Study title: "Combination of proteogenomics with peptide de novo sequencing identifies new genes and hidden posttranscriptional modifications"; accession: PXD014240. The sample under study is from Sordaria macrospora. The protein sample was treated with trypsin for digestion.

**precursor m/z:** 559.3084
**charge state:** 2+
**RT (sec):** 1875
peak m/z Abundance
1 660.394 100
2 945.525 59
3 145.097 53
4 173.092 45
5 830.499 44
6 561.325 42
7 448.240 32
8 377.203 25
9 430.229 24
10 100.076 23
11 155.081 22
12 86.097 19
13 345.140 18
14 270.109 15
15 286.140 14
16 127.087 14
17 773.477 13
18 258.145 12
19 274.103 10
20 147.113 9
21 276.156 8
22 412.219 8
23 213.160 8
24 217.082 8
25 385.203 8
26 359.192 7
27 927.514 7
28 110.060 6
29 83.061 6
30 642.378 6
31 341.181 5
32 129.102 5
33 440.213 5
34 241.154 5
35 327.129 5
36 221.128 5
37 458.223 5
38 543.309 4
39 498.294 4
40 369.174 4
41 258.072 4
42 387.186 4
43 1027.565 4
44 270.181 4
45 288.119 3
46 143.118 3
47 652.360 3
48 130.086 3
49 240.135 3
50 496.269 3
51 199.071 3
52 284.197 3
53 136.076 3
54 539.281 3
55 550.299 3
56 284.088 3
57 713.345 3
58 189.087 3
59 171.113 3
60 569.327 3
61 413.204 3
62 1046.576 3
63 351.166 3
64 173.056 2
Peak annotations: y1 at 147.11, y2 at 276.16, y3 at 377.20, y4 at 448.24, y5 at 561.33, y6 at 660.39, y7 at 773.48, y8 at 830.50, y9 at 945.53, y10 at 1046.58, b2 at 173.09, b3 at 288.12, b4 at 345.14, b5 at 458.22, y1-H2O at 129.10, y1-NH3 at 130.09, y2-H2O at 258.15, y3-H2O at 359.19, y4-H2O at 430.23, y5-H2O at 543.31, y6-H2O at 642.38, y9-H2O at 927.51, b2-H2O at 155.08, b3-H2O at 270.11, b4-H2O at 327.13, b5-H2O at 440.21, b6-H2O at 539.28, a2 at 145.10, precursor-H2O(2+) at 550.30, internal GI-CO at 143.12, internal GI at 171.11, internal N[Deamidated]G at 173.06, internal TN[Deamidated]-CO at 189.09, internal TN[Deamidated]-H2O at 199.07, internal IV at 213.16, internal TN[Deamidated] at 217.08, internal GIV at 270.18, internal TN[Deamidated]G at 274.10, internal VLA at 284.20, internal N[Deamidated]GI at 286.14, internal TN[Deamidated]GI at 387.19, Imm-L/I at 86.10
Peptide: ATN[Deamidated]GIVLATEK 0.99
Mods: deamidation on N3 | Elemental formula: C48H84N12O18 | Mass error: -0.4 ppm | Intensity explained: 85% | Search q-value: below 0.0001 | From protein: Proteasome subunit alpha type (SMACR_06755, A0A8S8ZT95) | Protein's organism: Sordaria macrospora